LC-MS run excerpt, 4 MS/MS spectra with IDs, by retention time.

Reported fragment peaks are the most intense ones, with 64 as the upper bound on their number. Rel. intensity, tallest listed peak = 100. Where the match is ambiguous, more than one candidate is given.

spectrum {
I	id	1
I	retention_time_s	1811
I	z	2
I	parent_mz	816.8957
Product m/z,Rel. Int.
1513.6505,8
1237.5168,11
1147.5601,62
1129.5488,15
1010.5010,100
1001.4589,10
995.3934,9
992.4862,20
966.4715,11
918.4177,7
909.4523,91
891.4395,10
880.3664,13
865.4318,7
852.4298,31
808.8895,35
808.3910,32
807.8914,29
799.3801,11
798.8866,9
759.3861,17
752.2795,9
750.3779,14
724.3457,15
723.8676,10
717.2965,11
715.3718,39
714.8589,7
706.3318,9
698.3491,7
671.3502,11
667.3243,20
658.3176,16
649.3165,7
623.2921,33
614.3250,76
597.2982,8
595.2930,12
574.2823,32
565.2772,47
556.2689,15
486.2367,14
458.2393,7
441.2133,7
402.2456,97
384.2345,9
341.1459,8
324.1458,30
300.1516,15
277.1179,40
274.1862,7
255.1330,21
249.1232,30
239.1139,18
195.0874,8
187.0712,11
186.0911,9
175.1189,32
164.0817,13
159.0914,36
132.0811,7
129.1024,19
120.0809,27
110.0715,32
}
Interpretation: N(+0.98)ALWHTGHTPDQVR - 99%
Elemental formula: C71H105N23O22
Peak annotations: 1010.50: y9, 402.25: y3, 909.45: y8, 614.33: y5, 1147.56: y10, 565.28: y10-H2O++, 715.37: y6, 159.09: imm. W, 808.89: prec-NH3++ iso1, 623.29: b5, 808.39: prec-NH3++, 175.12: y1, 574.28: y10++, 110.07: imm. H, 852.43: y7, 324.15: int(WH), 807.89: prec-H2O++, 992.49: y9-H2O, 667.32: y11++, 239.11: int(HT), 759.39: y13++, 658.32: y11-H2O++, 1129.55: y10-H2O, 300.15: b3, 724.35: b6, 486.24: b4, 750.38: y13-H2O++, 187.07: b2, 891.44: y8-H2O, 1001.46: b9-H2O, 723.87: y12++, 706.33: b6-H2O, 384.23: y3-H2O, 195.09: int(GH), 597.30: y5-NH3, 341.15: int(PDQ), 274.19: y2, 458.24: a4, 698.35: y6-NH3, 714.86: y12-H2O++, 918.42: b8

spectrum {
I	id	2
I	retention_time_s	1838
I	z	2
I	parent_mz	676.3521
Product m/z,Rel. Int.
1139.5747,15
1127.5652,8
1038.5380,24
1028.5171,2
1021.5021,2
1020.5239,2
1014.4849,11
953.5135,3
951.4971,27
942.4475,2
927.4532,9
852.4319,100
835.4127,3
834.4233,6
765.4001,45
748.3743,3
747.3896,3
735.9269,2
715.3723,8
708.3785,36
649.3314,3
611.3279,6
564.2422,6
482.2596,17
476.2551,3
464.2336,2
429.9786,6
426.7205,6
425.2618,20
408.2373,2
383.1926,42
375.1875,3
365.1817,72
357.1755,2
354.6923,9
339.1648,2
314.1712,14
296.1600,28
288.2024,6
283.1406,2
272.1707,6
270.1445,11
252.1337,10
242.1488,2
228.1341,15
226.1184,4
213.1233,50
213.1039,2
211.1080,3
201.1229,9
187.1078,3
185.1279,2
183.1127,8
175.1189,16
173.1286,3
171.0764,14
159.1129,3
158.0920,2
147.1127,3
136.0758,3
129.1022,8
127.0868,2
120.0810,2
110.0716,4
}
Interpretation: (+42.01)-AVTSVSGPGEHLR - 99%
Elemental formula: C57H94N18O20
Peak annotations: 852.43: y8, 213.12: b2, 765.40: y7, 383.19: b4-H2O, 708.38: y6, 296.16: b3-H2O, 951.50: y9, 1038.54: y10, 425.26: y3, 482.26: b5-H2O, 175.12: y1, 1139.57: y11, 314.17: b3, 201.12: int(VT), 354.69: y6++, 927.45: b10, 183.11: int(VT-H2O), 611.33: y5, 834.42: y8-H2O, 426.72: y8++, 288.20: y2, 110.07: imm. H, 159.11: int(SV-CO), 187.11: int(SV), 748.37: y7-NH3, 476.26: y9++, 747.39: y7-H2O, 835.41: y8-NH3, 173.13: int(VT-CO), 375.19: int(TSVS), 408.24: y3-NH3, 1020.52: y10-H2O, 185.13: a2, 158.09: y1-NH3, 1021.50: y10-NH3

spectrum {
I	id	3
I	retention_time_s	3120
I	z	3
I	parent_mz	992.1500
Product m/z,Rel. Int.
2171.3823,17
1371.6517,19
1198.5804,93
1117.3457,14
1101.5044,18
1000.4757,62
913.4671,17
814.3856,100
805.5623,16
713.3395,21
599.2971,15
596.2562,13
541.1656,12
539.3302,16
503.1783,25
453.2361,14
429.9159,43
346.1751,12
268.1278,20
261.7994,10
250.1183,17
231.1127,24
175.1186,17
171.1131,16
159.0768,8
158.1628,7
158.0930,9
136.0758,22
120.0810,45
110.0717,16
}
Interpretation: EFEDVVNILHSSYLEPTSVTNFNYR picked at isotope +1 - 85%; EFEDVVN(+0.98)ILHSSYLEPTSVTNFNYR - 5%
Elemental formula: C134H197N33O44
Peak annotations (first sequence): 814.39: y6, 1198.58: y10, 1000.48: y8, 120.08: imm. F, 503.18: b4-H2O, 136.08: imm. Y, 713.34: y5, 913.47: y7, 175.12: y1, 110.07: imm. H, 599.30: y4, 158.09: y1-NH3

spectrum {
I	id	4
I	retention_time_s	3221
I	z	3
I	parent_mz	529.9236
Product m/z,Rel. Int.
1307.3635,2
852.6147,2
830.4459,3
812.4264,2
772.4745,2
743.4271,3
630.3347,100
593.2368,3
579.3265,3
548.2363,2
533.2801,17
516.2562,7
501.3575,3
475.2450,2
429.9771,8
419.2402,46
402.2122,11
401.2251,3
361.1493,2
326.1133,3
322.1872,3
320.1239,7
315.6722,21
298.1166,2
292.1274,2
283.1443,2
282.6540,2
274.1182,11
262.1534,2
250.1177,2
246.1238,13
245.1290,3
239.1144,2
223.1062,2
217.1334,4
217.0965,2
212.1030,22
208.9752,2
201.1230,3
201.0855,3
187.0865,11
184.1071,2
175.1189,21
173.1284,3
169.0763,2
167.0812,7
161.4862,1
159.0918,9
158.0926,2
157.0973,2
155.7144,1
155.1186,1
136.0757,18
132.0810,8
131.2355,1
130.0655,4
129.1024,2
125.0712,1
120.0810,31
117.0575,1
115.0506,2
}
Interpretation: SWSSYFSLPNPFR - 99%
Elemental formula: C76H102N18O20
Peak annotations: 630.33: y5, 419.24: y3, 120.08: imm. F, 212.10: int(PN), 175.12: y1, 315.67: y5++, 136.08: imm. Y, 533.28: y4, 246.12: a2, 274.12: b2, 402.21: y3-NH3, 159.09: imm. W, 516.26: y4-NH3, 217.13: int(PF-CO), 593.24: b5-H2O, 201.12: int(SL), 245.13: int(PF), 173.13: int(SL-CO), 743.43: y6, 322.19: y2, 830.45: y7, 361.15: b3, 184.11: int(PN-CO), 158.09: y1-NH3

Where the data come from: Species: Homo sapiens. Protein digestion was performed with trypsin. Precursor fragmentation: HCD.